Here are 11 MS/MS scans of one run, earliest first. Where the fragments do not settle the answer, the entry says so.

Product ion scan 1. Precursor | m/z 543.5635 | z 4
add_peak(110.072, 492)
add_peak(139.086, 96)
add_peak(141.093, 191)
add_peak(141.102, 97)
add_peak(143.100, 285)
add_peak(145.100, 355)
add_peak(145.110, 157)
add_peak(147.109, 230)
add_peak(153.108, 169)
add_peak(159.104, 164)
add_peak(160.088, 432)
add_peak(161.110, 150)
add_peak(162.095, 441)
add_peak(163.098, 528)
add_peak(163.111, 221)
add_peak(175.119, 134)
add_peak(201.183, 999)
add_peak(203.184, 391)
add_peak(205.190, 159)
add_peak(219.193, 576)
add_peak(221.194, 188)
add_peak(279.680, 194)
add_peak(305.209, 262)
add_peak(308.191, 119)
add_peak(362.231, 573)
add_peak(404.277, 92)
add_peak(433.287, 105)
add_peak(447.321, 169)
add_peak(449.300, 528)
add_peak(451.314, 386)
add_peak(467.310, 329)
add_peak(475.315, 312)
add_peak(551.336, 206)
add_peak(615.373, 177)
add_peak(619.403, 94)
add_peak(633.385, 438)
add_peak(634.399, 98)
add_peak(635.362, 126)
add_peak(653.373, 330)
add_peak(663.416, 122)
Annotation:
451.314,y1
Match: [iTRAQ8plex]-RQLQERFTDLEK[iTRAQ8plex] (40%)

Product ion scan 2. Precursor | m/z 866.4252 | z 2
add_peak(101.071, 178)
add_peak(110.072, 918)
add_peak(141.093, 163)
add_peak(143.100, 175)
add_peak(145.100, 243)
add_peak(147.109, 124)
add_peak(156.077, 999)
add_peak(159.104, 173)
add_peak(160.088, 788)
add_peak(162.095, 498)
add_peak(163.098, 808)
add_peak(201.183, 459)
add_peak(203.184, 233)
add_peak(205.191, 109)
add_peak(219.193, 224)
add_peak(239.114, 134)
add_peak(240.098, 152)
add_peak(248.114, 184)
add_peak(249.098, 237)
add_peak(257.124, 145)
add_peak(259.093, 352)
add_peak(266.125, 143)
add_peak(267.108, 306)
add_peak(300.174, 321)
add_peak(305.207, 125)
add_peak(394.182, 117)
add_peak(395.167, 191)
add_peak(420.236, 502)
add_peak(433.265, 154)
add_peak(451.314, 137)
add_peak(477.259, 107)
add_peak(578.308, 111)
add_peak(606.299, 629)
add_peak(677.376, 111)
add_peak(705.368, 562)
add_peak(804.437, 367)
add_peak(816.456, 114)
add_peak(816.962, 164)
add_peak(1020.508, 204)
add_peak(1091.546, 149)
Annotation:
101.071,immonium Q
110.072,immonium H
156.077,y1
257.124,int. QQ
266.125,y2-H2O
267.108,y2-NH3
394.182,y3-H2O
395.167,y3-NH3
420.236,b1
477.259,b2
578.308,a3
606.299,b3
677.376,a4
705.368,b4
804.437,b5
1020.508,b7
1091.546,b8
Match: [iTRAQ8plex]-DGEVVSEATQQQH (99%)

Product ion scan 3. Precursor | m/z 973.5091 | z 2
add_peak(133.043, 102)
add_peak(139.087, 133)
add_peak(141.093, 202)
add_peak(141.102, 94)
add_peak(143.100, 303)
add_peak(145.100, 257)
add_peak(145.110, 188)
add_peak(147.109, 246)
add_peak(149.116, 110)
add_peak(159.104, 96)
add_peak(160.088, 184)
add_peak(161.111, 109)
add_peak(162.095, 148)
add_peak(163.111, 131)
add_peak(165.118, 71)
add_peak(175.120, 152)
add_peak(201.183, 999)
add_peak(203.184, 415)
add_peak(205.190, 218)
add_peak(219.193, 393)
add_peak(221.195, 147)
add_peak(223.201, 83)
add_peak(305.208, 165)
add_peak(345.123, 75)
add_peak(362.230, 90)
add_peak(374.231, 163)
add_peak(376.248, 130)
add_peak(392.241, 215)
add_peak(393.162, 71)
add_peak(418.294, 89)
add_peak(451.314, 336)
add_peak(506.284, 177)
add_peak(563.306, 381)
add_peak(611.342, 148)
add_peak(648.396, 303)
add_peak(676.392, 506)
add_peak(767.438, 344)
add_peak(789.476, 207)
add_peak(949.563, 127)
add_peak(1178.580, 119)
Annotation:
133.043,immonium C(cam)
392.241,b1
451.314,y1
506.284,b2
563.306,b3
611.342,y2
648.396,a4
676.392,b4
767.438,y4
789.476,b5
1178.580,b9
Match: [iTRAQ8plex]-SNGLIC[Carbamidomethyl]GGN[Deamidated]GVC[Carbamidomethyl]K[iTRAQ8plex] as its M+1 isotope (90%)

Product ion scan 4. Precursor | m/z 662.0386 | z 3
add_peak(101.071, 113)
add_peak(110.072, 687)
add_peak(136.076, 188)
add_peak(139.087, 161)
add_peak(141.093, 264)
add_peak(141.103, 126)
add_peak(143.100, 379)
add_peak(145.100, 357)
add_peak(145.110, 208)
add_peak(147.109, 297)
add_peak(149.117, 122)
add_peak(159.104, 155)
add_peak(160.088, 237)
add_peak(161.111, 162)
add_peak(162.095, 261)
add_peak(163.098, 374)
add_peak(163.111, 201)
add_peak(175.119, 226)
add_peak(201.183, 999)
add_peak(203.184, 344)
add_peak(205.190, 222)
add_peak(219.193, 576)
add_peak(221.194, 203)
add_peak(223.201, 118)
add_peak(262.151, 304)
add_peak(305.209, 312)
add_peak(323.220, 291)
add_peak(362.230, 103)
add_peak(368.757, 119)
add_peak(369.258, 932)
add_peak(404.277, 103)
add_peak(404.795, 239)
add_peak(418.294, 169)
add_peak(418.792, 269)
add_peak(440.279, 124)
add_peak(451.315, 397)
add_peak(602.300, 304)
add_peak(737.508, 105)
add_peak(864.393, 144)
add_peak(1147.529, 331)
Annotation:
101.071,immonium Q
175.119,y1
305.209,whole tag
369.258,b1++
418.792,b2++
602.300,y5
737.508,b1
864.393,y7
1147.529,y9
Match: [iTRAQ8plex]-K[iTRAQ8plex]VPWFDQQNGR as its M+1 isotope (99%)

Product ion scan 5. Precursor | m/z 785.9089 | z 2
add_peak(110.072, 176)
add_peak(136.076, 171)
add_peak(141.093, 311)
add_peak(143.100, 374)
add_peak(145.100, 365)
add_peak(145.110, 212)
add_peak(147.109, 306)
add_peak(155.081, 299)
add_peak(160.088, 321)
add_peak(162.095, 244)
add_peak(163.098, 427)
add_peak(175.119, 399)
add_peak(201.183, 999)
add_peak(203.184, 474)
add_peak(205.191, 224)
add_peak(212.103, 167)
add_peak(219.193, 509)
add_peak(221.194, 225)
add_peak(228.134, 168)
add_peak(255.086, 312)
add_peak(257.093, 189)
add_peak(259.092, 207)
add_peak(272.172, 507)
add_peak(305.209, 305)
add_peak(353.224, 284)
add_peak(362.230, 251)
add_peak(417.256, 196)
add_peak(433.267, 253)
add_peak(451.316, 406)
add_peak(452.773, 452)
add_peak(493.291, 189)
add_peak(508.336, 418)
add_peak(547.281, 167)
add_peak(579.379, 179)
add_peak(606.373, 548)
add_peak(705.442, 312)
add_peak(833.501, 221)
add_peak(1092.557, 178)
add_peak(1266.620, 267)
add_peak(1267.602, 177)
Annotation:
175.119,y1
272.172,y2
Match: [iTRAQ8plex]-TGFSFPTQEPR (50%)

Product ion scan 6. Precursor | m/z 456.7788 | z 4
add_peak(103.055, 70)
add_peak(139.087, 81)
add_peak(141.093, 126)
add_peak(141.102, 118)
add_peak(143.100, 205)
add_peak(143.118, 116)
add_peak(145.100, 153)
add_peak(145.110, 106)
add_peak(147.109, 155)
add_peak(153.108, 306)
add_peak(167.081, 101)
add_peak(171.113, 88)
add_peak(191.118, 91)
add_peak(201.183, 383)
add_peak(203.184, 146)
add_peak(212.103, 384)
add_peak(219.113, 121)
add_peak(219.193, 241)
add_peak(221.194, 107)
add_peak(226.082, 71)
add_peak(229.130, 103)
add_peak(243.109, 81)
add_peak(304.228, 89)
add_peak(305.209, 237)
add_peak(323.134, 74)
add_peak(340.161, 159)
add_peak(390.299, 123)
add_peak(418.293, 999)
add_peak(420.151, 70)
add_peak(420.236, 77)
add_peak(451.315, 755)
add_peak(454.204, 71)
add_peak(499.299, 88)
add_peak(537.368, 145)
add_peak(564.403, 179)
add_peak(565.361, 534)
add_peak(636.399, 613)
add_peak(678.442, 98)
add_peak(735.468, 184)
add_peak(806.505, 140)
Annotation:
143.118,int. AV-CO
171.113,int. AV
191.118,int. FA-CO
212.103,int. PN
219.113,int. FA
243.109,int. NQ
305.209,whole tag
340.161,int. PNQ
390.299,a1
418.293,b1
451.315,y1
454.204,int. PNQN
537.368,a2
564.403,y2
565.361,b2
636.399,b3
678.442,y3
735.468,b4
806.505,b5
Match: [iTRAQ8plex]-LFAVAPNQNLK[iTRAQ8plex] as its M+1 isotope (80%); alternatively [iTRAQ8plex]-LFAVAPNQ[Deamidated]NLK[iTRAQ8plex] (15%)
Either deamidation, or the instrument picked a heavier isotope.

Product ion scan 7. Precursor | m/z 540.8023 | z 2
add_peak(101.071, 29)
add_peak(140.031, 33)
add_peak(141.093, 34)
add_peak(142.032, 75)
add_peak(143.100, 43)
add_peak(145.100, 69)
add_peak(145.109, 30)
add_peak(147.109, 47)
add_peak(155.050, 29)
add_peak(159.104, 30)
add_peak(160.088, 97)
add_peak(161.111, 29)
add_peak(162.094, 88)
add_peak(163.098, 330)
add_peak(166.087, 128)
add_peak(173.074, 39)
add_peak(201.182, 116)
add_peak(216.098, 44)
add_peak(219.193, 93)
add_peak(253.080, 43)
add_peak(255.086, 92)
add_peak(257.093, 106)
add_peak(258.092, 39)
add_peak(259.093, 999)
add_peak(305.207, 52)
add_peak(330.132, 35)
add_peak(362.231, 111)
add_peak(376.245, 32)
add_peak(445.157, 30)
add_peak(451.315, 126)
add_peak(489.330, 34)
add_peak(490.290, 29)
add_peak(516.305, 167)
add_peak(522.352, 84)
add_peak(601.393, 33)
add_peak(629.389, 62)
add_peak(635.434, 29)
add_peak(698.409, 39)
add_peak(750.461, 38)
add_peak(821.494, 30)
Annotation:
101.071,immonium Q
166.087,y1
362.231,b1
516.305,b3
629.389,b4
698.409,b5-H2O
Match: [iTRAQ8plex]-GPGLSQAF (55%)

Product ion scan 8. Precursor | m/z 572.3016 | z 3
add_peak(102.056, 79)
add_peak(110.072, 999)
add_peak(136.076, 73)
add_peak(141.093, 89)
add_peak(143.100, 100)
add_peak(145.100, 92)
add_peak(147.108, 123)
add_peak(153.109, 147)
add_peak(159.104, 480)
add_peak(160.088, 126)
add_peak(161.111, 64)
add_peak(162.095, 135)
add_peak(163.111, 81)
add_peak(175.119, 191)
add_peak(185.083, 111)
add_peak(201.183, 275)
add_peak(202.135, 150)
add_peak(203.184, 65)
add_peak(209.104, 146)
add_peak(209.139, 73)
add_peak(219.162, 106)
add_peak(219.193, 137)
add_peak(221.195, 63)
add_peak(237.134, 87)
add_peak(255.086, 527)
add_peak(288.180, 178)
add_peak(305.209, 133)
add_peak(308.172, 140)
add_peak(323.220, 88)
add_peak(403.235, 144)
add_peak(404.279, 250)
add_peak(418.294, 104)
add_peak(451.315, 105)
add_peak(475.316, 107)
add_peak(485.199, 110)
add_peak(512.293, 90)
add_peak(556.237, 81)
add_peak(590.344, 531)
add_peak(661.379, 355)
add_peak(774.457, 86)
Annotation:
110.072,immonium H
305.209,whole tag
308.172,int. VAH
404.279,b1
475.316,b2
485.199,y4
556.237,y5
590.344,b3
661.379,b4
774.457,b5
Match: [iTRAQ8plex]-VADALTNAVAHVDD (99%)

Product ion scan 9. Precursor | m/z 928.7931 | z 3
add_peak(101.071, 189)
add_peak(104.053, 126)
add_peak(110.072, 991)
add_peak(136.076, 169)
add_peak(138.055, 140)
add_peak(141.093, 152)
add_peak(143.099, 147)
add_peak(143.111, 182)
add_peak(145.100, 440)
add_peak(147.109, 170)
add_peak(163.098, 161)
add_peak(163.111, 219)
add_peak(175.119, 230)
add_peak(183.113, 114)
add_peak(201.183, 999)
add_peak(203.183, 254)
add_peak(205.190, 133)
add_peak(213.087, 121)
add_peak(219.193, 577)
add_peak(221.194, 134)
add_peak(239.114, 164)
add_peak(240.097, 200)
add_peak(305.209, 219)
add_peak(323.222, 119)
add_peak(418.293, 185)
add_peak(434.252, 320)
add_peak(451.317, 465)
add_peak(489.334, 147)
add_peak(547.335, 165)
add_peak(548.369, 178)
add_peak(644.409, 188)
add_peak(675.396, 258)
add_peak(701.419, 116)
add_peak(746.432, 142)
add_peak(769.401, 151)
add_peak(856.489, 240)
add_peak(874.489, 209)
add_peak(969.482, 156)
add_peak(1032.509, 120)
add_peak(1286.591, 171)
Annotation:
104.053,immonium M
110.072,immonium H
136.076,immonium Y
305.209,whole tag
451.317,y1
701.419,y3
769.401,b4
969.482,b6
1032.509,y6
1286.591,b9
Match: [iTRAQ8plex]-TTFDEAMADLHTLSEDSYK[iTRAQ8plex] as its M+2 isotope (85%)

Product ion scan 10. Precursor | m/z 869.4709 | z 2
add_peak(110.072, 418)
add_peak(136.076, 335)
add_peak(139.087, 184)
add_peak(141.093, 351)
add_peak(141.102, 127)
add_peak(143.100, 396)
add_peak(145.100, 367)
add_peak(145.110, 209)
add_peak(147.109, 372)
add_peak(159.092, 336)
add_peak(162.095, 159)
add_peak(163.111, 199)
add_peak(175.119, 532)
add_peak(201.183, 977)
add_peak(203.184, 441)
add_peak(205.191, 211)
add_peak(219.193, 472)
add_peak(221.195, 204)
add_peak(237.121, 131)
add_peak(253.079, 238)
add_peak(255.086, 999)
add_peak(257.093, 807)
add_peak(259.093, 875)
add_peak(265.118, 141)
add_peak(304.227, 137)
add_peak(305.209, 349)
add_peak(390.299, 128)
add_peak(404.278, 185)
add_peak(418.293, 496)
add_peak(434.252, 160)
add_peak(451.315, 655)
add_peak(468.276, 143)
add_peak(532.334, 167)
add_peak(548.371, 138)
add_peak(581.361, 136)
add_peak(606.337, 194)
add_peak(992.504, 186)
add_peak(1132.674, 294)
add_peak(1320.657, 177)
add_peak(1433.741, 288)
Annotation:
175.119,y1
390.299,a1
418.293,b1
532.334,b2
992.504,y8
1320.657,y11
Match: [iTRAQ8plex]-LNVDEAFEQ[Deamidated]LVR (40%)

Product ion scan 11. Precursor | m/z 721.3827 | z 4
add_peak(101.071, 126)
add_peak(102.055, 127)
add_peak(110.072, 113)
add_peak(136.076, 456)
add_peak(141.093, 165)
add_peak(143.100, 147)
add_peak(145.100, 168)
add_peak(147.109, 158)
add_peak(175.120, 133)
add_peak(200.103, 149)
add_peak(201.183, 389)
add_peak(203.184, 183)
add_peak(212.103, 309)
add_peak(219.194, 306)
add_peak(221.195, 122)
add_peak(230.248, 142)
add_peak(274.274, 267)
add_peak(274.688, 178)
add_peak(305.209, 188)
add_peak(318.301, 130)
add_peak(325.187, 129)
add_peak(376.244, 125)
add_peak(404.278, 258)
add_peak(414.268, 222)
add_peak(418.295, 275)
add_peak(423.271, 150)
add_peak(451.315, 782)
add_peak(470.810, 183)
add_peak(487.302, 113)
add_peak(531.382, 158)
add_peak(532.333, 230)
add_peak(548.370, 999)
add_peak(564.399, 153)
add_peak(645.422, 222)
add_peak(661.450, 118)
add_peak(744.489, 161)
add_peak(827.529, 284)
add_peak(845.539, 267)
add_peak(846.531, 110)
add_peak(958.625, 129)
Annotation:
101.071,immonium Q
102.055,immonium E
136.076,immonium Y
305.209,whole tag
404.278,b1
451.315,y1
532.333,b2
564.399,y2
645.422,b3
Match: [iTRAQ8plex]-VQLSNDFDEYIM[Oxidation]AIEQTIK[iTRAQ8plex] as its M+1 isotope (65%)

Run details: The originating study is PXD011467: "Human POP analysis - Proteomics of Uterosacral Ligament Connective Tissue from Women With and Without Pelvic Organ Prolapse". Sample organism: Homo sapiens. The study looks for proteins that differ in uterosacral ligament connective tissue between women with pelvic organ prolapse and control women. Tissue from four prolapse patients and four controls was labelled with iTRAQ, and the labelled samples were pooled and analysed together; candidates were checked by western blot. Experimental condition: material: uterosacral ligament connective tissue. The enzyme used for digestion was trypsin. Spectrometer: Q Exactive.